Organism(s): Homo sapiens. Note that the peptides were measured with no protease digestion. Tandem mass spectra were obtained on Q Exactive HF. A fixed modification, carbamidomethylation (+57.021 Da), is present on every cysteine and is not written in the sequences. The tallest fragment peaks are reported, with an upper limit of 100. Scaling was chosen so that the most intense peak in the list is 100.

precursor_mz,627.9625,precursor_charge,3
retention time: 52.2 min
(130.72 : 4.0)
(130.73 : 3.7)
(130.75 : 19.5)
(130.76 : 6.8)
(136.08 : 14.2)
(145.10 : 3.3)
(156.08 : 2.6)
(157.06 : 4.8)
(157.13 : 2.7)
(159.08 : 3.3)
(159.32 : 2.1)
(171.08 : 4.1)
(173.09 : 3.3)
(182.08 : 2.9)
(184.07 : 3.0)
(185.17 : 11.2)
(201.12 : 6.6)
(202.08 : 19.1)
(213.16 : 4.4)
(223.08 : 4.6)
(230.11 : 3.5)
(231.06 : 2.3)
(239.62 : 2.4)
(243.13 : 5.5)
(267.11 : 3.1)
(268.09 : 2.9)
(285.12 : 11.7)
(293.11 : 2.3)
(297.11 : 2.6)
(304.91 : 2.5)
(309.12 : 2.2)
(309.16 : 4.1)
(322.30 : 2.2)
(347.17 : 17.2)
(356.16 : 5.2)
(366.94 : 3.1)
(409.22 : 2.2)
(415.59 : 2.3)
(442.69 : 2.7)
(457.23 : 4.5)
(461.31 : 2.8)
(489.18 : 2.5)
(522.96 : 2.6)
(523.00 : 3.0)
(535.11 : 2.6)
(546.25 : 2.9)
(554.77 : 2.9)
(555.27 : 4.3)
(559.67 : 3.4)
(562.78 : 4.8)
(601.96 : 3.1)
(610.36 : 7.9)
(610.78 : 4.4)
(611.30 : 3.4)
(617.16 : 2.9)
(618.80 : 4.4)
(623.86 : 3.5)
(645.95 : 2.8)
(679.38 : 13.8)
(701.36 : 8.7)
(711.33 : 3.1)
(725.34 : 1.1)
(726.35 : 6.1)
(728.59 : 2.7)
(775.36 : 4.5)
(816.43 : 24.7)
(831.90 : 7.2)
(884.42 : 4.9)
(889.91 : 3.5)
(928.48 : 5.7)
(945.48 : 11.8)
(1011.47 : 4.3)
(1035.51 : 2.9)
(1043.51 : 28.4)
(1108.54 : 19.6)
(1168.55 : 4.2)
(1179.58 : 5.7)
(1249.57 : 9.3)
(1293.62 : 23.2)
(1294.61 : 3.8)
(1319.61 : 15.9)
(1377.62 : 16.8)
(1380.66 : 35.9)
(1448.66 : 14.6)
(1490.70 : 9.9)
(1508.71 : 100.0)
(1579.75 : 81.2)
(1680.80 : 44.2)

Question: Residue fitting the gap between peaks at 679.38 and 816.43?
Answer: Gap of 137.05 observed, consistent with residue mass 137.06 for histidine (H).

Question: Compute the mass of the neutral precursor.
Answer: The expression (m/z − 1.00728) × 3 evaluates to 1880.866 Da.

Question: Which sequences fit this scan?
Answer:
- NSTAGASGGAYEHRYVEL - secure, 99%

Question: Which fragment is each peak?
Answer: 136.08 imm(Y) | 145.10 TA-CO internal | 159.08 AS internal | 173.09 TA internal | 184.07 b2-H2O | 202.08 b2 | 230.11 TAG internal | 243.13 y2-H2O | 267.11 EH internal | 285.12 b3-H2O | 293.11 YE internal | 356.16 b4-H2O | 457.23 HRY internal | 554.77 y8++ | 618.80 y10++ | 679.38 y5 | 726.35 y13++ | 816.43 y6 | 831.90 y16-H2O++ | 884.42 y17++ | 945.48 y7 | 1108.54 y8 | 1179.58 y9 | 1293.62 y11 | 1380.66 y12 | 1490.70 y14-H2O | 1508.71 y14 | 1579.75 y15 | 1680.80 y16

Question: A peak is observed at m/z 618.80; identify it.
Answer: The peak at m/z 618.80 is assigned to y10++, which represents the last 10 residues (GAYEHRYVEL), charge 2+.

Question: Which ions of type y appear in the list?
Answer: y5, y6, y7, y8, y9, y10, y11, y12, y13, y14, y15, y16 and y17.